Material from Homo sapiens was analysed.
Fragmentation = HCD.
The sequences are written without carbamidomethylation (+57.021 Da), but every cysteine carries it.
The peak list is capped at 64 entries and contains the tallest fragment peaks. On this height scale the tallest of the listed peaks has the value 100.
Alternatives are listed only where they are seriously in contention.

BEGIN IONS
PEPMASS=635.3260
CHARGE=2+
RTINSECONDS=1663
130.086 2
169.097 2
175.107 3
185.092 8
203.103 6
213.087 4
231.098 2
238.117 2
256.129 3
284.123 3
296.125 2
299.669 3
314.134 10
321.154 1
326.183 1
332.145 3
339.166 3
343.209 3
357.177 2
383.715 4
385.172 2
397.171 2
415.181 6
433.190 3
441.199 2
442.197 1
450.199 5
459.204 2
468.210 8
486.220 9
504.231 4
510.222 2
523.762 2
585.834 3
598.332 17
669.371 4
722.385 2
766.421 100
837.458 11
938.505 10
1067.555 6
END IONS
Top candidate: TTETAPAPGTPAR
Match probability: 99%
Modifications: none
Calculated mass: 1268.6361 Da
Share of listed intensity explained: 83%
Protein: GAS2-like protein 1 (GAS2L1, Q99501)
Protein positions: 184-196
Protein's organism: Homo sapiens
Observed mass: 1268.637 Da
Matched peaks:
- y3+, 343.209
- y6+, 598.332
- y6++, 299.669
- y7+, 669.371
- y8+, 766.421
- y8++, 383.715
- y9+, 837.458
- y10+, 938.505
- y11+, 1067.555
- b2+, 203.103
- b3+, 332.145
- b4+, 433.190
- b5+, 504.231
- y3-NH3+, 326.183
- b2-H2O+, 185.092
- b3-H2O+, 314.134
- b4-H2O+, 415.181
- b5-H2O+, 486.220
- a2+, 175.107
- internal AP, 169.097
- internal TE-H2O, 213.087
- internal TE, 231.098
- internal PGT-H2O, 238.117
- internal PGT, 256.129